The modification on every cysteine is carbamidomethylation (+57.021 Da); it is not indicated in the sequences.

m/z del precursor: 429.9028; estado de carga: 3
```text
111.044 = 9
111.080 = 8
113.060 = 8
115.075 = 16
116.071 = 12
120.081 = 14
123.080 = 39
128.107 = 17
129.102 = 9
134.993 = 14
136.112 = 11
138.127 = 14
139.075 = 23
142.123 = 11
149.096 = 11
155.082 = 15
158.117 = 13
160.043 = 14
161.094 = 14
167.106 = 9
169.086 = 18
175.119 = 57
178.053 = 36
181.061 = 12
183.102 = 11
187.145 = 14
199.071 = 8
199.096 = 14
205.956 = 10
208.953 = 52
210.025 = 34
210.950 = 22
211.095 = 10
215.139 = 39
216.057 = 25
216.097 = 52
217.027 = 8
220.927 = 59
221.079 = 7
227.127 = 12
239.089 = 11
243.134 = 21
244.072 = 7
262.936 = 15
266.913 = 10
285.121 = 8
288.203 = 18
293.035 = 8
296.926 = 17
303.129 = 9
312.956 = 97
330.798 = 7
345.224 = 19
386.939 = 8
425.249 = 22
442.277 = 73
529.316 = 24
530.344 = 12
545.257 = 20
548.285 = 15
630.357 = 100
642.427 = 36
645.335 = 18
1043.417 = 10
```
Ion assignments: {"175.119": "y1 +R", "288.203": "y2 +L", "345.224": "y3 +G", "442.277": "y4 +P", "630.357": "y6 +TS", "243.134": "b2 +LE", "545.257": "b5 +TNS", "425.249": "y4-NH3", "215.139": "a2", "285.121": "internal TNS-H2O", "303.129": "internal TNS"}
Proposed peptides: {"LETNSITSPGLR": "confident"}
Elemental formula: C54H94N16O20 | Share of listed intensity explained: 28% | Precursor neutral mass: 1286.687 Da

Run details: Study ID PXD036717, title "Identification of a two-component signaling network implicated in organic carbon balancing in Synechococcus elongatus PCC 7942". Sample organism: Synechococcus elongatus PCC 7942 = FACHB-805. The study looks for two-component signaling proteins in Synechococcus elongatus PCC 7942 that may sense sugar or energy status, using a strain engineered to export sucrose (CscB-SPS). Proximity labeling with APEX2 fused to RpaA, CikB, ManS or NblS mapped the protein interactors of each factor against the parent strain without the fusion. The runs here are combined search outputs for each bait-versus-control comparison. The protein sample was treated with trypsin for digestion. Recorded on Q Exactive. Charge deconvolution was applied to those fragments whose charge was readable.